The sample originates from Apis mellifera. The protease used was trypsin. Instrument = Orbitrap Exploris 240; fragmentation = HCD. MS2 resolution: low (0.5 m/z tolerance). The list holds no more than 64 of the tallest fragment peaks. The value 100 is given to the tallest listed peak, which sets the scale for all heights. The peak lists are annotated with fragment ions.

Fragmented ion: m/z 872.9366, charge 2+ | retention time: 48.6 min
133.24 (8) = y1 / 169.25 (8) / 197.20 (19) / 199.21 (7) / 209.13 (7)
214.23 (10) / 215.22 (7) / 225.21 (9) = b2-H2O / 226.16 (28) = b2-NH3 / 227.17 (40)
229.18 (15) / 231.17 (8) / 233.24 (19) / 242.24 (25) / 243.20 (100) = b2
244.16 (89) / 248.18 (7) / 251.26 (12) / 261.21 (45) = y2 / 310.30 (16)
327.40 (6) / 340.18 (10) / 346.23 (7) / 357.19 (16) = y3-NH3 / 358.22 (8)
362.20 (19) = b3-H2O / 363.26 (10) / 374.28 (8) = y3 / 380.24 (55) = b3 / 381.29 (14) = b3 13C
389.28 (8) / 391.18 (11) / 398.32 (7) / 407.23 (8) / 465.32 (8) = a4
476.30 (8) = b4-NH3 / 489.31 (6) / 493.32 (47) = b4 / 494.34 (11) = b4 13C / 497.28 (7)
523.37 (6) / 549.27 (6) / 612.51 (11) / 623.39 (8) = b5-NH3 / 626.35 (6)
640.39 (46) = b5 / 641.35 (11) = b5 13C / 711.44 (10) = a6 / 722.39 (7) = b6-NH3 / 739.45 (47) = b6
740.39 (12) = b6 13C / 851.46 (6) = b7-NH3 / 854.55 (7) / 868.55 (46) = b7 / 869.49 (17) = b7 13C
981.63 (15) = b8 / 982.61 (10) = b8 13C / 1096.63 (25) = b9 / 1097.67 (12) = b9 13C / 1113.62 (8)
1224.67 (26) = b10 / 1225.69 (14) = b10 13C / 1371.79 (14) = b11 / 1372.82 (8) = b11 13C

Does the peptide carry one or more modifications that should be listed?
No, nothing to report.

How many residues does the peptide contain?
Peptide length = 14 residues.

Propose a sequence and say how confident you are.
NQHLFVELDQFIQN (prob. 99%)

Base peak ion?
m/z 243.20 is b2: the first 2 residues (NQ), charge 1+.